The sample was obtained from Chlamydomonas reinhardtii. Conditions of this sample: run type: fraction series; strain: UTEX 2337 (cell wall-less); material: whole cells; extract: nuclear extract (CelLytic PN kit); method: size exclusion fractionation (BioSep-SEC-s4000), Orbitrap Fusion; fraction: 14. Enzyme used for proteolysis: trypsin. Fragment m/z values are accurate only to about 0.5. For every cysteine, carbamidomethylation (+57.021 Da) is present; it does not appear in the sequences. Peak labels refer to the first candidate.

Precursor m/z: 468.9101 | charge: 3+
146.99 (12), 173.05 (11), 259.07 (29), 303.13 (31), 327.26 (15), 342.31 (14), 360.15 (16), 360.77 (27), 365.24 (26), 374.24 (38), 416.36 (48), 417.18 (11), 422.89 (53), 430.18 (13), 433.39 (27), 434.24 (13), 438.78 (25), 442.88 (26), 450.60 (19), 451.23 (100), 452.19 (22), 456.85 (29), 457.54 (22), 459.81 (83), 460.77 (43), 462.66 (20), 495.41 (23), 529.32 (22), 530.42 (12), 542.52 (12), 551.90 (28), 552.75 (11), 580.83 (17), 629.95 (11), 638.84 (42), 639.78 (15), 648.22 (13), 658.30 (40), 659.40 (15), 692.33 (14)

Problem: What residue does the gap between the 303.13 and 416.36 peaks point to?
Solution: Between the peaks lies a gap of 113.23, matching leucine or isoleucine (L/I), for which the residue mass is 113.08.

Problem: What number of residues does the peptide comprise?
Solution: Residues: 13.

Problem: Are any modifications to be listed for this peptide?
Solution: Affirmative: oxidation on M6.

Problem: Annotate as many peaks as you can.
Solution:
| m/z | ion |
|---|---|
| 303.13 | y2 +QR |
| 416.36 | y3 +L |
| 529.32 | y4 +L |
| 658.30 | y5 +E |
| 638.84 | y11++ |
| 430.18 | b5 |
| 648.22 | b7 +M(ox)A |
| 374.24 | b8++ +V |
| 438.78 | b9++ +E |
| 495.41 | b10++ +L |
| 551.90 | b11++ +L |
| 365.24 | b8-H2O++ |
| 417.18 | y3 isotope |
| 659.40 | y5 isotope |

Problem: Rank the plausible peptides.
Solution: GASDVM(ox)AVELLQR
Match confidence: 99%

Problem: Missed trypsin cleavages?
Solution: None.

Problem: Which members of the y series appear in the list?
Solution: y2, y3, y4, y5 and y11.

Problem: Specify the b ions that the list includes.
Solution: b5, b7, b8, b9, b10 and b11.